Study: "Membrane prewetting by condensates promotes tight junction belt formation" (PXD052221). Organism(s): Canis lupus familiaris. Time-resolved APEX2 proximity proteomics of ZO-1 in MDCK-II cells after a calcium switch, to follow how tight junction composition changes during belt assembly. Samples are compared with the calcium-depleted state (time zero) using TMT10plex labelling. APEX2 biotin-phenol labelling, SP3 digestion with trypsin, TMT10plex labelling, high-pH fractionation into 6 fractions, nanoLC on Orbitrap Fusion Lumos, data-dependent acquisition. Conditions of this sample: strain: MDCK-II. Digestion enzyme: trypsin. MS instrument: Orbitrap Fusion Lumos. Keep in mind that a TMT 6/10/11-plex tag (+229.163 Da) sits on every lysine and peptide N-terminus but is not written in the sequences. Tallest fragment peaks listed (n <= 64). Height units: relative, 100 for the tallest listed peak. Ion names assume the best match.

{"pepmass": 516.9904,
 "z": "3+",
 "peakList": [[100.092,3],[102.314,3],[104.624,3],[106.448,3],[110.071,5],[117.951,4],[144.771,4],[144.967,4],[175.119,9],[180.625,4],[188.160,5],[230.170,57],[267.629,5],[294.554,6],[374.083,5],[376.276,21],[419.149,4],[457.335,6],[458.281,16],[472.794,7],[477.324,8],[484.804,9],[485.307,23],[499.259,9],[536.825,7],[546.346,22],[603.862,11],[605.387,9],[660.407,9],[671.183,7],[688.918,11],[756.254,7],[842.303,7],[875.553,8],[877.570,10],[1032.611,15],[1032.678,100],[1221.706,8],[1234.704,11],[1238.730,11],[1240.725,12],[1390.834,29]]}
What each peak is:
mz,ion
230.170,intact tag
376.276,y1
458.281,b2
472.794,b4++
477.324,y2
536.825,b6++
546.346,y6++
603.862,y7++
605.387,y4
Plausible peptides: {"LDKEGATK": "98%"}
Mods: only the fixed ones
Molecular formula: C60[13C]12H124N13[15N]3O20
Intensity explained: 30%
Backbone bonds with an ion: 5 of 7
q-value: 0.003
Observed mass: 1547.949 Da